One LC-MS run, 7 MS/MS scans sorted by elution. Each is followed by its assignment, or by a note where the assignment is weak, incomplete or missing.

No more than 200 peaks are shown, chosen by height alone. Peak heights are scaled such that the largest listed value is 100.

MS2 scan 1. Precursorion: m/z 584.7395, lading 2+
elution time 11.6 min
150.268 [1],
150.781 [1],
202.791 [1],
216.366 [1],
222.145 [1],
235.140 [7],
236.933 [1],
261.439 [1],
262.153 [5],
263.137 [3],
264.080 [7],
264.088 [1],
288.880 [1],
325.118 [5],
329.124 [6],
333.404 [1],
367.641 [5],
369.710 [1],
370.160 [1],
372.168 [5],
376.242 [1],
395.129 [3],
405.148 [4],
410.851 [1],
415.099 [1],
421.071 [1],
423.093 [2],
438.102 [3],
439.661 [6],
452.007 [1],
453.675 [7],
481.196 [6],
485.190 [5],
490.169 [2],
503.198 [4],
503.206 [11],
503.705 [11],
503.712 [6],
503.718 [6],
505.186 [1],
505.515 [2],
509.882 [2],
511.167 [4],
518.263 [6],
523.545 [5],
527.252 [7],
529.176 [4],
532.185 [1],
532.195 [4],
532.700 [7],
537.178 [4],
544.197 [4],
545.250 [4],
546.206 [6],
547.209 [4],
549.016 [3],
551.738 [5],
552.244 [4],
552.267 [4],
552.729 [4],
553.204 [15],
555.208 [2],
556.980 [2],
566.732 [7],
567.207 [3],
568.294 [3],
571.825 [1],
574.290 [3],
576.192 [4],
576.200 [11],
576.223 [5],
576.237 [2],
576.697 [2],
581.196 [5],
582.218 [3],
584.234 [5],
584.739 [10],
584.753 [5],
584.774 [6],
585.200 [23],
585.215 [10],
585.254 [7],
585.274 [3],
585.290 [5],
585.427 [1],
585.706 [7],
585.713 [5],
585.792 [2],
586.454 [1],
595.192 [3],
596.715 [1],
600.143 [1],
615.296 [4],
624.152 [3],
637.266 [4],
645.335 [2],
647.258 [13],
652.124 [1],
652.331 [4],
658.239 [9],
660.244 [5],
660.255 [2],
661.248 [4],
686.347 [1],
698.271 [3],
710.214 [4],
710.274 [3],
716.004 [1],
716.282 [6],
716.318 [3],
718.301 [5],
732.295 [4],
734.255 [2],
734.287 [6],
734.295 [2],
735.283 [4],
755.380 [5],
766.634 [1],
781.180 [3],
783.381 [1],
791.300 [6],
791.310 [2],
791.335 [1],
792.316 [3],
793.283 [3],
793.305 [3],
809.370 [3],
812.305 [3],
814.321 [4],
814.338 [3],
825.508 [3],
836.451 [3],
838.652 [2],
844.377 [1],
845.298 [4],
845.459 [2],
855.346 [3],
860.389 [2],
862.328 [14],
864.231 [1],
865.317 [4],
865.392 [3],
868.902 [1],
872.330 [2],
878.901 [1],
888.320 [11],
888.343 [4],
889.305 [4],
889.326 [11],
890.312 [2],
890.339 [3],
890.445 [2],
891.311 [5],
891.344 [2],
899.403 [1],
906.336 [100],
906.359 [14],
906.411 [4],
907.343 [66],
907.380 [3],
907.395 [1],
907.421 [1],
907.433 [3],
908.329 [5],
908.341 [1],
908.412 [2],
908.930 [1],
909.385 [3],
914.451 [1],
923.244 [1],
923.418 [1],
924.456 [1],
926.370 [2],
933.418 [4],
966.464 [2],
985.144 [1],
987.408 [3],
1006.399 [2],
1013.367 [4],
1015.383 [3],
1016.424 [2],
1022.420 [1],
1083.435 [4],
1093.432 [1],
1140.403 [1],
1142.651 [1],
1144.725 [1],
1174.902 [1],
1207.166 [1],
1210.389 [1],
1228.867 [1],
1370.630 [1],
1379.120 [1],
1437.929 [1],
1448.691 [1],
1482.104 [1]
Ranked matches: no reliable match

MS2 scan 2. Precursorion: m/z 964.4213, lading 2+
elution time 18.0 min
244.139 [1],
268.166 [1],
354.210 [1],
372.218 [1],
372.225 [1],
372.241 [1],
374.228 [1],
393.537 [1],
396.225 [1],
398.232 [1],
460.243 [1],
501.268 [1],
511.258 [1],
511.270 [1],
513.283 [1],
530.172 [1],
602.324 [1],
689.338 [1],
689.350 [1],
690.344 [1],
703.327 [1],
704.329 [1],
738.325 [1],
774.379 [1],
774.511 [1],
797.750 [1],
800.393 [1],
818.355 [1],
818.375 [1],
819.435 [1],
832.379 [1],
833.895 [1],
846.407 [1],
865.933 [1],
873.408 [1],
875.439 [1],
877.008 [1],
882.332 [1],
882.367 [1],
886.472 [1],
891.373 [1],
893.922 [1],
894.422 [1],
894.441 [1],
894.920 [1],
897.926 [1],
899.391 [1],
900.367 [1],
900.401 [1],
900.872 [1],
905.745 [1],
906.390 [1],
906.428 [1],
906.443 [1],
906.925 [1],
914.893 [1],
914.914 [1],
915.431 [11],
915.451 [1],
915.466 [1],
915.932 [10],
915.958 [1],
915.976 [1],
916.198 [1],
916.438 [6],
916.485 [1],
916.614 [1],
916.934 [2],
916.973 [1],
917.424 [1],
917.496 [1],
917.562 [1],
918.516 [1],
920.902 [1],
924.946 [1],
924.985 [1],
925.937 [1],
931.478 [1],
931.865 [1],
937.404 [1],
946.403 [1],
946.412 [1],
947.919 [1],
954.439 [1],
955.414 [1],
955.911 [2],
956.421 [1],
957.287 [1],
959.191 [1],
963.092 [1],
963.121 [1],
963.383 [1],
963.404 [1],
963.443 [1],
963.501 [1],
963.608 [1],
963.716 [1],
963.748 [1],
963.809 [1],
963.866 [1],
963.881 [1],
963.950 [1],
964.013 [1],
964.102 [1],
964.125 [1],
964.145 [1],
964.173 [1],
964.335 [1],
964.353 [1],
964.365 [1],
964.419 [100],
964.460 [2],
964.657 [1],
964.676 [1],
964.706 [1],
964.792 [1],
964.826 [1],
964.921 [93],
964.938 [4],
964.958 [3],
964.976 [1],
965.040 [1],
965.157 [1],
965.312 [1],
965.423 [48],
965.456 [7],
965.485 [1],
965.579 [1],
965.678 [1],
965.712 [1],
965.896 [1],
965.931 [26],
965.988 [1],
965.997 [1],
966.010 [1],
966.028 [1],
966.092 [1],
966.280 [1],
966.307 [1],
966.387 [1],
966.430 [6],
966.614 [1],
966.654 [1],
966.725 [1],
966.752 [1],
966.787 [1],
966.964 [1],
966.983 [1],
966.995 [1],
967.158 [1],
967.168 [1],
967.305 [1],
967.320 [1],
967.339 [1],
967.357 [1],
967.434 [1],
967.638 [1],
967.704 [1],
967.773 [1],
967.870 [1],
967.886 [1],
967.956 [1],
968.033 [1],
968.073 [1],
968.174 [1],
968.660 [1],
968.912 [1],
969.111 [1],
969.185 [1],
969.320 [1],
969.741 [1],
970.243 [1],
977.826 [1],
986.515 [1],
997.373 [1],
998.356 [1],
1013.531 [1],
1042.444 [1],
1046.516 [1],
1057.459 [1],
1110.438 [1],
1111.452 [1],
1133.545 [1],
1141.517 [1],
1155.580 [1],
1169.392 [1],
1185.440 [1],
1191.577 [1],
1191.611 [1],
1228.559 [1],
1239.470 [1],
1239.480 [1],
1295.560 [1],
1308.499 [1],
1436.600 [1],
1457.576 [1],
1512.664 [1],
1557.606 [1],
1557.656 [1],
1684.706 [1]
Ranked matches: {"SRPTSEGS[Phospho]DIESTEPQK": "35%", "SRPTS[Phospho]EGSDIESTEPQK": "30%", "S[Phospho]RPTSEGSDIESTEPQK": "25%", "SRPT[Phospho]SEGSDIESTEPQK": "5%"}
Assigned peaks for the leading candidate:
y3 372.225
y4 501.268
y5 602.324
y6 689.350
y7 818.375
y8 931.478
y9 1046.516
y15 1684.706
y16^2+ 920.902
b2 244.139
b8 882.332
b9 997.373
b10 1110.438
b11 1239.470
b16^2+ 891.373
y7-18 800.393
b5-18 511.258
b9-98 899.391
b11-98 1141.517
b12-98 1228.559
b12-18 1308.499
b16-18^2+ 882.367
precursor-98^2+ 915.431
precursor-18^2+ 955.414
precursor-17^2+ 955.911
precursor^2+ 964.419
precursor-98^2+ M+1 915.932
precursor-17^2+ M+1 956.421

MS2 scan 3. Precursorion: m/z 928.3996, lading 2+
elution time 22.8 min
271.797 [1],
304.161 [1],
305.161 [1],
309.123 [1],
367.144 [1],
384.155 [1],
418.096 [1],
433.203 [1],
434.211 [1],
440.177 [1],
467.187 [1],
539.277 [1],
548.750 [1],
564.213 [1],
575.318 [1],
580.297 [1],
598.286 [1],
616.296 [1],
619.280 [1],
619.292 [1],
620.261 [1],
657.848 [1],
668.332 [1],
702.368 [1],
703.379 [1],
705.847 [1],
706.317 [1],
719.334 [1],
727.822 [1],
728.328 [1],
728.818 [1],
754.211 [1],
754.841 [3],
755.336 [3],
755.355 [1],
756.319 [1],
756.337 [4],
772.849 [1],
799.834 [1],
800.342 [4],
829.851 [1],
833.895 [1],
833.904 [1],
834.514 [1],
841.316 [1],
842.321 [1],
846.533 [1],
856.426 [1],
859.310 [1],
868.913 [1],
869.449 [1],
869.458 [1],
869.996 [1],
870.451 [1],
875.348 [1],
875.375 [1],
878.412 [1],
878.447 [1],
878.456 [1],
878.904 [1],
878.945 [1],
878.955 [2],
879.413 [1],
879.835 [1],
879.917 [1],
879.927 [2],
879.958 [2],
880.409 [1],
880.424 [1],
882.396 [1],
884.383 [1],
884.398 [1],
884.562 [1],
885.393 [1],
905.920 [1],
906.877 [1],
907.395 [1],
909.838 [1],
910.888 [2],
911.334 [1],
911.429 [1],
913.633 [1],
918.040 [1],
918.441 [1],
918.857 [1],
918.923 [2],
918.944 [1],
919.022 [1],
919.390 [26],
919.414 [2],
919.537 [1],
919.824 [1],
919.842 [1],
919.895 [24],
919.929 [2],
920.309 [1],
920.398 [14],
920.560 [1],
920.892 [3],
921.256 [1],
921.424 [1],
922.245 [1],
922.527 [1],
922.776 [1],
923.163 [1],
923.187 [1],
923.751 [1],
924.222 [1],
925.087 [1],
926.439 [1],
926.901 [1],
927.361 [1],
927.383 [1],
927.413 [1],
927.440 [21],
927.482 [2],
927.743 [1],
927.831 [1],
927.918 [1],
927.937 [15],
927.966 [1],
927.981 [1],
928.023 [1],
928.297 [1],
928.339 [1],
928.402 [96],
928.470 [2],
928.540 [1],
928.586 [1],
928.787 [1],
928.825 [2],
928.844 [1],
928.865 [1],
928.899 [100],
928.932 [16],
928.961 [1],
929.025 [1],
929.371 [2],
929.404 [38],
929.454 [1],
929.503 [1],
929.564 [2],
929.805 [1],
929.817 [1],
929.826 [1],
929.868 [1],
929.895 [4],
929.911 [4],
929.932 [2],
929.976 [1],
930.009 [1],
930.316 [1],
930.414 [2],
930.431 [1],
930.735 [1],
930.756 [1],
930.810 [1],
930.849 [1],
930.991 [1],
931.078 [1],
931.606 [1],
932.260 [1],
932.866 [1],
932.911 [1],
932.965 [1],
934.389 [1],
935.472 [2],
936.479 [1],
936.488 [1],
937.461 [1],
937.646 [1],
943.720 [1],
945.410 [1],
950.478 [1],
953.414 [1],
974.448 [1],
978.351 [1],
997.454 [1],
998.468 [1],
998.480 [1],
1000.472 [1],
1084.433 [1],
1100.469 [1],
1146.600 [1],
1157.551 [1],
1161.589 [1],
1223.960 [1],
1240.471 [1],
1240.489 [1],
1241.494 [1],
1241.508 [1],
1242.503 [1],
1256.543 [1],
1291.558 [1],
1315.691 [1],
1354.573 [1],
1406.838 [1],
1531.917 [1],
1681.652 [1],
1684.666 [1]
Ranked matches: {"EQSGTIY[Phospho]LQHADEER": "99%"}
Molecular formula: C74H115N22O32P
Explained intensity: 9%
Stretches of unproven order: E1-Q2, T5-I6, H10-D12
Assigned peaks:
y2 304.161
y3 433.203
y6 756.319
y7 884.398
y8 997.454
y9 1240.489
y11^2+ 727.822
y12^2+ 756.337
y13^2+ 799.834
b6 616.296
b7 859.310
b9 1100.469
b14 1681.652
b4-18 384.155
b6-18 598.286
b7-18 841.316
b11-17 1291.558
precursor-18^2+ 919.390
y11^2+ M+1 728.328
b7-18 M+1 842.321
y7 M+1 885.393
y9 M+1 1241.494
y9 M+2 1242.503

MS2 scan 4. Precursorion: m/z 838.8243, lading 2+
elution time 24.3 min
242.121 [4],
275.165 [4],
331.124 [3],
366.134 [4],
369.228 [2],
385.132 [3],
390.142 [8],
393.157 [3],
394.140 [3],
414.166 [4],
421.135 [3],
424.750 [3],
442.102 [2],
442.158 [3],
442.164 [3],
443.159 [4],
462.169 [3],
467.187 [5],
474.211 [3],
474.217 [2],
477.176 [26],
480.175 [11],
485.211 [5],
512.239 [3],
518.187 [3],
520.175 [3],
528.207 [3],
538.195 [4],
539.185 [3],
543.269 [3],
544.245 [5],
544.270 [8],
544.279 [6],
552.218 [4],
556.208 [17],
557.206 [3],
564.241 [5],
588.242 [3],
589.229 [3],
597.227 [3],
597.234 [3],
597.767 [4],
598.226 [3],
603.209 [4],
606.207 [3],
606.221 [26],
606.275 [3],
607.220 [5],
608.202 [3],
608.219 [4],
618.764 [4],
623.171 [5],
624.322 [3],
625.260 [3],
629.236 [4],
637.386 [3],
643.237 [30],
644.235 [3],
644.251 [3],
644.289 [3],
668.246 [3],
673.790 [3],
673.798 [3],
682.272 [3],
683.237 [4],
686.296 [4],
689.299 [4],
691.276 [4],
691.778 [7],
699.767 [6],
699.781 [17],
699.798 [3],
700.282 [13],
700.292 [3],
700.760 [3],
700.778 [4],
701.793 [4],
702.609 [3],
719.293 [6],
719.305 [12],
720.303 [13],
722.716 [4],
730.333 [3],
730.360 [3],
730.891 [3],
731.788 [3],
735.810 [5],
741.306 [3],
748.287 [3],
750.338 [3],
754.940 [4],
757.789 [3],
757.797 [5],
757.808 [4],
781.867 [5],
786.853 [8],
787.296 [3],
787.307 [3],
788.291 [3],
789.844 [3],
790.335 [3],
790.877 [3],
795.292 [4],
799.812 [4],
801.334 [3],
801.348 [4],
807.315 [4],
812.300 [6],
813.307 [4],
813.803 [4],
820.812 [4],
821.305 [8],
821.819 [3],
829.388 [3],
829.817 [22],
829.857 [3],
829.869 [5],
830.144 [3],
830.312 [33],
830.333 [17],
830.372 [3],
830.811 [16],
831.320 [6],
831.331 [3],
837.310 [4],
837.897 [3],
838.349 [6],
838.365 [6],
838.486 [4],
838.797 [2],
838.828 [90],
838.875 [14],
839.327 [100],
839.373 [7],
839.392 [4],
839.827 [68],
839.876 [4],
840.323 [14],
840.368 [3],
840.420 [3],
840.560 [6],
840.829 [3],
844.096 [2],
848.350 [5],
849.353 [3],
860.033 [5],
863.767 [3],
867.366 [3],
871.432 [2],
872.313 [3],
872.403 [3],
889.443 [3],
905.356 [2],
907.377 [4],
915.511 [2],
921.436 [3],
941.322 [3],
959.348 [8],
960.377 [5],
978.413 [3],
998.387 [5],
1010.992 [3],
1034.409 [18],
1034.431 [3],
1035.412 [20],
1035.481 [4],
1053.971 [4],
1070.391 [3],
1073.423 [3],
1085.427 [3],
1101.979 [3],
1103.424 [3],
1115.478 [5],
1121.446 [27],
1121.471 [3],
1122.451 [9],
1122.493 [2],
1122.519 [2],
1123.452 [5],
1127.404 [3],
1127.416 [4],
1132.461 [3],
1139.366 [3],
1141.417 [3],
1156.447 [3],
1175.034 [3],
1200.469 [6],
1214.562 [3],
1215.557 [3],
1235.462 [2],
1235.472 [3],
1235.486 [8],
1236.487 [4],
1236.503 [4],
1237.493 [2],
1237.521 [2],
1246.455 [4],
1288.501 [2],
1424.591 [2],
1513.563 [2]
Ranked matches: {"YDYNSGEELESY[Phospho]K": "99%"}
Molecular formula: C70H98N15O31P
Explained intensity: 55%
Stretches of unproven order: G6-E7, Y12-K13
Assigned peaks:
y2 390.142
y3 477.176
y4 606.221
y5 719.305
y6 848.350
y8 1034.409
y9 1121.446
y10 1235.486
y11^2+ 699.781
y12 1513.563
b3 442.164
b4 556.208
b5 643.237
b10 1200.469
y6-18 830.333
y7-17 960.377
y9-18 1103.424
y9-18^2+ 552.218
y11-17^2+ 691.276
y12-18^2+ 748.287
b4-18 538.195
b4-17 539.185
b6-17 683.237
b8-17 941.322
a3 414.166
precursor-98^2+ 789.844
precursor-18^2+ 829.817
precursor-17^2+ 830.312
precursor^2+ 838.828
internal DYNS 480.175
y4 M+1 607.220
y4 M+2 608.219
b5 M+1 644.235
y11^2+ M+1 700.282
y11^2+ M+2 700.778
precursor-17^2+ M+1 830.811
precursor-17^2+ M+2 831.320
precursor^2+ M+1 839.327
precursor^2+ M+2 839.827
precursor^2+ M+3 840.323
y6 M+1 849.353
y8 M+1 1035.412
y9 M+1 1122.451
y9 M+2 1123.452
y10 M+1 1236.487
y10 M+2 1237.493

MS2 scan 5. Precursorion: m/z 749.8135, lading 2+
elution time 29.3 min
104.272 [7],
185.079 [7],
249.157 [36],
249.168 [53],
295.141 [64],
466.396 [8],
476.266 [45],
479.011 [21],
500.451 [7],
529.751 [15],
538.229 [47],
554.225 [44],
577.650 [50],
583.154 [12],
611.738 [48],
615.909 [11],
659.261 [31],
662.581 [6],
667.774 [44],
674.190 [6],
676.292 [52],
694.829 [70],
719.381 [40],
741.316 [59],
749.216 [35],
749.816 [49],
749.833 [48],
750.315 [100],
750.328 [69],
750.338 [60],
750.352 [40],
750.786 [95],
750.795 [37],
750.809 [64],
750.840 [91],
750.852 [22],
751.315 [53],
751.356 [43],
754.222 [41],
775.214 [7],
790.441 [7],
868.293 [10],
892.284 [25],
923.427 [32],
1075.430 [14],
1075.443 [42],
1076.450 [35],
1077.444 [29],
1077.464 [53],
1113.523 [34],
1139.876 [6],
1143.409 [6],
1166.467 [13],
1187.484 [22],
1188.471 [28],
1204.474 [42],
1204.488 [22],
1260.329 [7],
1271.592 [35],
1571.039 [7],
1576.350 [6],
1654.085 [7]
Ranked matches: {"FFENY[Phospho]NQSLEK": "99%"}
Molecular formula: C65H92N15O24P
Explained intensity: 24%
Stretches of unproven order: Y5-Q7, S8-K11
Assigned peaks:
y4 476.266
y8 1075.443
y9 1204.488
y10^2+ 676.292
b2 295.141
b4 538.229
y9-17 1187.484
y10-17^2+ 667.774
precursor-17^2+ 741.316
precursor^2+ 749.816
y8 M+1 1076.450
y8 M+2 1077.444

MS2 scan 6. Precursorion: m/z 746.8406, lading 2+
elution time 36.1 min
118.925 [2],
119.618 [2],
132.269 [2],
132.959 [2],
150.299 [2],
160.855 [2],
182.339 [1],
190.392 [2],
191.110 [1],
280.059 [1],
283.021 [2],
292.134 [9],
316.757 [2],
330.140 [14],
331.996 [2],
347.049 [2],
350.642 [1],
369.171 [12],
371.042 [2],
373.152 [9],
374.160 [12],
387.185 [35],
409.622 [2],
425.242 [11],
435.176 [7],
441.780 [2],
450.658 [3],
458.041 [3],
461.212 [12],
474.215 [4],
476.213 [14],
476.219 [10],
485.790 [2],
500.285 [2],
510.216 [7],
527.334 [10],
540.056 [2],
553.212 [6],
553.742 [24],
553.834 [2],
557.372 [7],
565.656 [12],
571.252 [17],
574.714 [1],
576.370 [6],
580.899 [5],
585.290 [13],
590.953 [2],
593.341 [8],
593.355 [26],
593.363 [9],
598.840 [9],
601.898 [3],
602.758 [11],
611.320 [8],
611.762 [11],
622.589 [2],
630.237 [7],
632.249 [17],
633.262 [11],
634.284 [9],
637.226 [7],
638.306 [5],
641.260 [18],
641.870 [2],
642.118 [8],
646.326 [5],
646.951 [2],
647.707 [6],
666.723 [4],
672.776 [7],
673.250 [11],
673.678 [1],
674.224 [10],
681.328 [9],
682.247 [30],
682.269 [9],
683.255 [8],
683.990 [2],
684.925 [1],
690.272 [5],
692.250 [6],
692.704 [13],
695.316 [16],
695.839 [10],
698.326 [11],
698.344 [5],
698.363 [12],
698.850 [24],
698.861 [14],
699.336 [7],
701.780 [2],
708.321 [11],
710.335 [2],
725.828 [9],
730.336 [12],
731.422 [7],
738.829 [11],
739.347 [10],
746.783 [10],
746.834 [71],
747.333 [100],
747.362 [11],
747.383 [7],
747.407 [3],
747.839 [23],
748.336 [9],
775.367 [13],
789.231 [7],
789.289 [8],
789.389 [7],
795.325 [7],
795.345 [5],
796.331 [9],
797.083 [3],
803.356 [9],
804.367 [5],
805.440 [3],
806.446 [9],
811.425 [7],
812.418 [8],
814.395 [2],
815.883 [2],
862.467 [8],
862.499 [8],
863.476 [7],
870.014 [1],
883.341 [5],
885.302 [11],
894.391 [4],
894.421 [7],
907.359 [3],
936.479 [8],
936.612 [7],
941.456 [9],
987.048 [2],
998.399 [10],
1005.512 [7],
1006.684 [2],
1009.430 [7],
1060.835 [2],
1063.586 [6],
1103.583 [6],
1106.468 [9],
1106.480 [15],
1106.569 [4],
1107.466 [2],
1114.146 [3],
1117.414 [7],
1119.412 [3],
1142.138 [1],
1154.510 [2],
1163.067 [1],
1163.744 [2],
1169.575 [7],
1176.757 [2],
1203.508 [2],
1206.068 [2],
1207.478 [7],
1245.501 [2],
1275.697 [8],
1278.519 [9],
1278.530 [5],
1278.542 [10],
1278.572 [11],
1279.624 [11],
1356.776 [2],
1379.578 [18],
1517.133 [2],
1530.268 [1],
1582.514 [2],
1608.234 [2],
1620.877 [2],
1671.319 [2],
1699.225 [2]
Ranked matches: {"LTGDPDVLEY[Phospho]YK": "75%", "LTGDPDVLEYY[Phospho]K": "15%"}
Assigned peaks for the leading candidate:
y3 553.212
y4 682.247
y5 795.325
y6 894.391
y7 1009.430
y8 1106.480
y8^2+ 553.742
y10 1278.530
y11 1379.578
b4 387.185
b7 698.344
b8 811.425
y9-18 1203.508
b4-18 369.171
precursor^2+ 746.834
y4 M+1 683.255
precursor^2+ M+1 747.333

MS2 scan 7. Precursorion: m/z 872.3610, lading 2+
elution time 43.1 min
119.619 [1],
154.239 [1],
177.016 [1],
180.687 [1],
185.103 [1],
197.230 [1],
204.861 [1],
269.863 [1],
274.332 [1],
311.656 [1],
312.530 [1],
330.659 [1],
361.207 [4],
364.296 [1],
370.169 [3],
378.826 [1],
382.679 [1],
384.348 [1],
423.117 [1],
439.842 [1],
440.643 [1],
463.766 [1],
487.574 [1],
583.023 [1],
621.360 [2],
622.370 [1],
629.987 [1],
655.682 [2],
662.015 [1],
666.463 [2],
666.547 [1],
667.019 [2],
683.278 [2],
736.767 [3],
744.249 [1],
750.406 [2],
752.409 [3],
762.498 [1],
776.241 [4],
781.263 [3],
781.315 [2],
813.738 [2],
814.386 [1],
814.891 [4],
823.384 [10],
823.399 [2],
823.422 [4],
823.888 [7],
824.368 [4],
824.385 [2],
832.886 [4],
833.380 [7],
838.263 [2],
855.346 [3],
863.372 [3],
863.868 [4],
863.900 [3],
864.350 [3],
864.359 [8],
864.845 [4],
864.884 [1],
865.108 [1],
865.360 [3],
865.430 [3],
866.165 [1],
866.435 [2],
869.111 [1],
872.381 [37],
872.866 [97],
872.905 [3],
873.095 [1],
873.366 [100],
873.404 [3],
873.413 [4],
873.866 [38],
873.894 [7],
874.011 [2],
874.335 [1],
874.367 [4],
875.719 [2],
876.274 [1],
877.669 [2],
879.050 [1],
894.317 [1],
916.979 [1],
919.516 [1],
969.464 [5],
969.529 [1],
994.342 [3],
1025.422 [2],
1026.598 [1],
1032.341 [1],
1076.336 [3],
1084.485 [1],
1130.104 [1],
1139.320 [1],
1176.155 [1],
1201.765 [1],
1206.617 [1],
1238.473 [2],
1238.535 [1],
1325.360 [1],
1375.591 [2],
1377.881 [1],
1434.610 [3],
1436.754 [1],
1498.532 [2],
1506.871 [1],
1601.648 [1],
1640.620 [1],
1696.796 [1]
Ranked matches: unidentified

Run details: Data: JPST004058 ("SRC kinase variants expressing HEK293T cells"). This sample is of Homo sapiens origin. The sample: strain: HEK293T; material: cell lysate; extract: TiO2 phosphopeptide enrichment. Protein digestion was performed with trypsin.